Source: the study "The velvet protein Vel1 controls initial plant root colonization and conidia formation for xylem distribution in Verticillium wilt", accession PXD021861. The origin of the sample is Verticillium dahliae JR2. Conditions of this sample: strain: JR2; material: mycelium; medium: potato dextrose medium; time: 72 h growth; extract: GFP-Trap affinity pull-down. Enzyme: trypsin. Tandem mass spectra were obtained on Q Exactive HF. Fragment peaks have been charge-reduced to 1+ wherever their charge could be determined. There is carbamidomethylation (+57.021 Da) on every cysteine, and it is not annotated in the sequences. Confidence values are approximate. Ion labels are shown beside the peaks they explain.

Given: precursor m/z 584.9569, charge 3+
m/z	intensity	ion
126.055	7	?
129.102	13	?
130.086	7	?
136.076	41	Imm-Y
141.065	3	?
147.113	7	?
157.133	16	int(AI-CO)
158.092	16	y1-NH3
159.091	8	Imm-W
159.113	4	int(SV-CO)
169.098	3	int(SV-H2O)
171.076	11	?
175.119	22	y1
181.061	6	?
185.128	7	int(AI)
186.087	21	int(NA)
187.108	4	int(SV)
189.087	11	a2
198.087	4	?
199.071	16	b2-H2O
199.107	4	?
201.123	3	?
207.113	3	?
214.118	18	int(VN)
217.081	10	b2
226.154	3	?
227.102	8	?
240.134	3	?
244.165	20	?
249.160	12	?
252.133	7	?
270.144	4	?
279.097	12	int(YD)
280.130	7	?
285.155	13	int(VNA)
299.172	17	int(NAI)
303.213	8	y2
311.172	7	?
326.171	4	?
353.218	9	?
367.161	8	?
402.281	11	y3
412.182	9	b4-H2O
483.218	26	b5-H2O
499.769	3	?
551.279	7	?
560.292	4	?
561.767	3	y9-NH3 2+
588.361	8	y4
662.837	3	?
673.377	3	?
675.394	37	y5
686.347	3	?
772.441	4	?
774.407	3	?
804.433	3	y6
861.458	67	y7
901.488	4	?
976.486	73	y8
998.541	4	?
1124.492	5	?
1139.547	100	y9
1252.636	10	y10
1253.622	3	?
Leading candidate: ESVNAIYDGESWVKR - secure
Molecular formula: C77H117N21O26; Theoretical neutral mass: 1751.8479 Da; Precursor error: +0.6 ppm; Matched intensity: 74%; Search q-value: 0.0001; Measured neutral mass: 1751.849 Da; Residues whose order the peaks leave open: E1-S2, V3-A5